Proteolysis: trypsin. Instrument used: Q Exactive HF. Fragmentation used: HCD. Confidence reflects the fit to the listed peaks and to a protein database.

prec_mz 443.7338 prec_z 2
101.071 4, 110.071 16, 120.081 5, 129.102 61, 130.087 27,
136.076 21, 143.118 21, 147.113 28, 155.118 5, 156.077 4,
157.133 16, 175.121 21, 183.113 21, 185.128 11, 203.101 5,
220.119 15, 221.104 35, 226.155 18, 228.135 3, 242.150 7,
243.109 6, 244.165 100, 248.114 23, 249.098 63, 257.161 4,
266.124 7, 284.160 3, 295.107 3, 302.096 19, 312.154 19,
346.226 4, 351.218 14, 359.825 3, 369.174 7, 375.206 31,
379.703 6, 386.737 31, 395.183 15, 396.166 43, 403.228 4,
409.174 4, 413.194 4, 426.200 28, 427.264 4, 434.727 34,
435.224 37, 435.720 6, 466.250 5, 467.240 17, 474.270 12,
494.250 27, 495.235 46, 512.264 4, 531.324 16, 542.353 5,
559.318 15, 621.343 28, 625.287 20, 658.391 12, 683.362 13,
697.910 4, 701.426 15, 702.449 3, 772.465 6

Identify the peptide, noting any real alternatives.
QHFVMPK
Estimated confidence: 0.99
Not ruled out: none

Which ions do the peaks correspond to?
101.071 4 a1, 110.071 16 H immonium, 120.081 5 F immonium, 129.102 61 y1-H2O, 130.087 27 y1-NH3,
136.076 21 ?, 143.118 21 ?, 147.113 28 y1, 155.118 5 ?, 156.077 4 ?,
157.133 16 ?, 175.121 21 ?, 183.113 21 ?, 185.128 11 ?, 203.101 5 ?,
220.119 15 ?, 221.104 35 ?, 226.155 18 y2-H2O, 228.135 3 ?, 242.150 7 ?,
243.109 6 ?, 244.165 100 y2, 248.114 23 b2-H2O, 249.098 63 b2-NH3, 257.161 4 ?,
266.124 7 b2, 284.160 3 ?, 295.107 3 ?, 302.096 19 ?, 312.154 19 ?,
346.226 4 ?, 351.218 14 ?, 359.825 3 ?, 369.174 7 ?, 375.206 31 y3,
379.703 6 y6++, 386.737 31 ?, 395.183 15 b3-H2O, 396.166 43 b3-NH3, 403.228 4 ?,
409.174 4 ?, 413.194 4 b3, 426.200 28 ?, 427.264 4 ?, 434.727 34 prec-H2O++,
435.224 37 prec-NH3++, 435.720 6 ?, 466.250 5 ?, 467.240 17 ?, 474.270 12 y4,
494.250 27 b4-H2O, 495.235 46 b4-NH3, 512.264 4 b4, 531.324 16 ?, 542.353 5 ?,
559.318 15 ?, 621.343 28 y5, 625.287 20 b5-H2O, 658.391 12 ?, 683.362 13 ?,
697.910 4 ?, 701.426 15 ?, 702.449 3 ?, 772.465 6 ?
Probable second peptide in the scan: IAGLKVER, 2+, precursor 443.28. Ions: y1 175.12, b2 185.13, b3 242.15, y3 403.23, y4 531.32, y6 701.43, y7 772.47